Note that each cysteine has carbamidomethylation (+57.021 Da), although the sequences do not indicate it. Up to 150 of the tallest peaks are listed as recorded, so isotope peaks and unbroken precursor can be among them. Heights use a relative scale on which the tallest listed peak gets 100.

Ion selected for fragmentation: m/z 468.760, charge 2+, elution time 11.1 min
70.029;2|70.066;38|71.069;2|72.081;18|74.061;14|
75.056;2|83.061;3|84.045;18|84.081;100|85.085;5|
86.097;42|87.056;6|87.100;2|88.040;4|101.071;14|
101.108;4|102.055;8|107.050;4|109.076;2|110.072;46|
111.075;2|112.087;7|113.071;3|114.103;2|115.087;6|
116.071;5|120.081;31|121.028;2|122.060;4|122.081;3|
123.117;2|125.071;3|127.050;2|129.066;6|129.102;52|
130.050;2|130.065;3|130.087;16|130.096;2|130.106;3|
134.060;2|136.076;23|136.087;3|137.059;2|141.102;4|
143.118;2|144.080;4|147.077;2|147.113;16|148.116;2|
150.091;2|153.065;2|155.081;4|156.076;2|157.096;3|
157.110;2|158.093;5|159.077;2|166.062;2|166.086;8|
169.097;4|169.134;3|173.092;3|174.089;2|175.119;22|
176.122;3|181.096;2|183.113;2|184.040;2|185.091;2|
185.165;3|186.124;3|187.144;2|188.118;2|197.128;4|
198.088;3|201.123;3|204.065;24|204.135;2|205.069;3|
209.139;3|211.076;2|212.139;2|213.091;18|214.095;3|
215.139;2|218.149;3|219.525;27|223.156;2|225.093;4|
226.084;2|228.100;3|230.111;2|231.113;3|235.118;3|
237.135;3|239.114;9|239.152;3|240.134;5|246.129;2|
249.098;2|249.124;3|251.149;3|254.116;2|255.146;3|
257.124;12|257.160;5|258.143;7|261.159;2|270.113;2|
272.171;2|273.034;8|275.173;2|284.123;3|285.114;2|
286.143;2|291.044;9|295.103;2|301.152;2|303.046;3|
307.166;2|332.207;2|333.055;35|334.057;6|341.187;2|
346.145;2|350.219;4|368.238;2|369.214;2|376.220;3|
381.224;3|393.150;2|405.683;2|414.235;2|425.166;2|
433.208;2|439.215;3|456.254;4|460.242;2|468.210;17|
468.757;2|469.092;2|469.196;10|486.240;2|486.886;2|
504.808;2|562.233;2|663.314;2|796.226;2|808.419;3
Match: KGDIFTQK
Estimated probability: 0.99
Formula: C42H69N11O13
Explained intensity: 36%
Assignments: y1 = 147.113, y2 = 275.173, y3 = 376.220, y7 = 808.419, b2 = 186.124, b3 = 301.152, b4 = 414.235, y1-H2O = 129.102, y1-NH3 = 130.087, y2-H2O = 257.160, y2-NH3 = 258.143, b2-NH3 = 169.097, b3-NH3 = 284.123, a1 = 101.108, imm T = 74.061, imm Q-NH3 = 84.045, imm K-NH3 = 84.081, imm L/I = 86.097, imm D = 88.040, imm Q = 101.071, imm F = 120.081, imm K-NH3 isotope = 85.085, imm L/I isotope = 87.100, y1 isotope = 148.116

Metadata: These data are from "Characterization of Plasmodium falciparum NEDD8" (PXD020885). The origin of the sample is Saccharomyces cerevisiae. Sample details: strain: BY4741; material: anti-HA immunoprecipitate of cell lysate; genotype: rub1 deletion expressing HA-tagged P. falciparum NEDD8; treatment: anti-HA immunoprecipitation; medium: YPD; extract: in-gel tryptic digest. The digesting enzyme was trypsin. The fragmentation method was HCD, and the measurements were made on Q Exactive HF.